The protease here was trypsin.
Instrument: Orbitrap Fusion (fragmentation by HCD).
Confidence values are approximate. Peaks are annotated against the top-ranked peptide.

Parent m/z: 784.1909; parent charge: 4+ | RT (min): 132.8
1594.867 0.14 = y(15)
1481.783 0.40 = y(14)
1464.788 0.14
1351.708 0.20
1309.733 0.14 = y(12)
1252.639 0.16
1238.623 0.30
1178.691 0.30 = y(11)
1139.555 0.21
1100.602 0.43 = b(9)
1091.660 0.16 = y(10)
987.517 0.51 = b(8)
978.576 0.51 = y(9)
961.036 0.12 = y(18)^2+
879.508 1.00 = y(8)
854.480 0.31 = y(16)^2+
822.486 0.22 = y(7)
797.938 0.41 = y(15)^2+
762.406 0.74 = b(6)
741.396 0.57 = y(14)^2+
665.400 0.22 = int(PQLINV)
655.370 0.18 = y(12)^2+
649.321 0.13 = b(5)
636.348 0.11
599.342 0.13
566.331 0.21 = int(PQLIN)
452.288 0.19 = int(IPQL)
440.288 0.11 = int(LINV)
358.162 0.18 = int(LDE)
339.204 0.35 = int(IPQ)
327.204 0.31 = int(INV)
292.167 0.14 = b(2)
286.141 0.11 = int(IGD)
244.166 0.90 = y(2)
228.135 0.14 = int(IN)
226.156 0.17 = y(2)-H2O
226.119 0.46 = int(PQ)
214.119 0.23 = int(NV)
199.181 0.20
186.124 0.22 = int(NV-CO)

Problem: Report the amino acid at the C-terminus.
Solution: Residue: lysine (K).

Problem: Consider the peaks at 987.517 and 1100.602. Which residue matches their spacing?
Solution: The peaks are 113.085 apart, matching leucine or isoleucine (L/I) with residue mass 113.084.

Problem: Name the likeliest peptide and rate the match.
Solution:
  YKLDEIPQLINVLIGDMSLVGPRPEVPK (prob. 0.98)

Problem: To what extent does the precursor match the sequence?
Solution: Taking 784.1887 as the calculated m/z, the error equals +2.8 ppm.

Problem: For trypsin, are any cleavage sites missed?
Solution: 1 found, after K2.